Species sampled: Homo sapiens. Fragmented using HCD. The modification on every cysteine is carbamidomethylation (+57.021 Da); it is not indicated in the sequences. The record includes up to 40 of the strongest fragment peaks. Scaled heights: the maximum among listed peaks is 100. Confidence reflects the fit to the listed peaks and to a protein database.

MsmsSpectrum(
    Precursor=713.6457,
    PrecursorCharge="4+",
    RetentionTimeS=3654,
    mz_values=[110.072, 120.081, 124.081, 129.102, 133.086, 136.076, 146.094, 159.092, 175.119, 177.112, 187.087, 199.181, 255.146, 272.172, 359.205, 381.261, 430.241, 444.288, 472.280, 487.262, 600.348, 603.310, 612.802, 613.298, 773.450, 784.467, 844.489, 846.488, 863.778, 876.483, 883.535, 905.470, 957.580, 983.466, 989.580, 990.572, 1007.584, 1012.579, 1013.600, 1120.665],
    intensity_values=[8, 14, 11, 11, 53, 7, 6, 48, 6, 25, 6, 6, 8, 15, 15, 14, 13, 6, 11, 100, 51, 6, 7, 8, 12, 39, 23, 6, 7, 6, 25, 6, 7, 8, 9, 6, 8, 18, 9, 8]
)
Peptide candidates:
1) GAWSNVLRGM[+15.9949]GGAFVLVLYDELKKVI - 60%
Precursor neutral mass: 2850.554 Da
Annotation: 1007.584 is y8; 1120.665 is y9; 846.488 is y23^3; 989.580 is y8-H2O; 120.081 is imm F; 136.076 is imm Y; 159.092 is imm W